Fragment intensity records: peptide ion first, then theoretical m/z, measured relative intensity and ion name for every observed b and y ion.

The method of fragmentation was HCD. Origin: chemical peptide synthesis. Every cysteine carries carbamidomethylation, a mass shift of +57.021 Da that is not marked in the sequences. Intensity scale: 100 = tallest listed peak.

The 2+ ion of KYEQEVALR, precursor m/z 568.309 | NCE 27
175.119	15	y1
275.137	7	b4++
288.203	6	y2
292.166	19	b2
294.179	1	y5++
359.240	13	y3
421.208	13	b3
422.730	1	y7++
458.309	16	y4
504.261	6	y8++
549.267	2	b4
587.351	21	y5
678.309	5	b5
715.410	37	y6
777.378	5	b6
844.452	89	y7
848.415	6	b7
961.499	7	b8
1007.516	100	y8

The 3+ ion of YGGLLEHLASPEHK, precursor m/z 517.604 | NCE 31
147.113	9	y1
221.092	18	b2
278.114	10	b3
284.172	13	y2
385.695	3	b7++
391.198	2	b4
459.743	10	y8++
510.267	10	y4
524.265	6	y9++
580.807	15	y10++
597.299	12	y5
633.324	3	b6
637.349	8	y11++
665.859	34	y12++
668.336	17	y6
694.370	100	y13++
770.383	3	b7
781.420	11	y7
918.479	7	y8
1047.522	5	y9

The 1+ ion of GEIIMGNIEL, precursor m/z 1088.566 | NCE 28
187.071	7	b2
261.145	8	y2
300.155	100	b3
374.229	6	y3
413.239	72	b4
488.271	2	y4
544.280	32	b5
601.301	16	b6
676.333	30	y6
715.344	62	b7
789.417	14	y7
828.428	92	b8
902.502	3	y8
957.471	17	b9

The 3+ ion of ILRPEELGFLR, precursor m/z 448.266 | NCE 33
175.119	19	y1
218.139	1	y3++
227.175	4	b2
288.203	11	y2
305.190	2	b5++
369.711	4	b6++
383.277	8	b3
426.253	1	b7++
435.271	11	y3
480.761	3	y8++
492.293	74	y4
558.812	35	y9++
605.377	22	y5
609.372	17	b5
615.354	100	y10++
734.420	5	y6
738.414	46	b6
863.462	2	y7
908.520	3	b8
960.515	14	y8
1055.588	2	b9

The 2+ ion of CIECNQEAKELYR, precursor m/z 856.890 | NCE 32
175.119	48	y1
274.122	81	b2
338.182	34	y2
403.165	43	b3
451.266	42	y3
580.309	48	y4
655.812	27	y10++
708.404	27	y5
720.333	27	y11++
779.441	52	y6
908.484	62	y7
1036.542	34	y8
1150.585	47	y9
1310.616	89	y10
1439.658	100	y11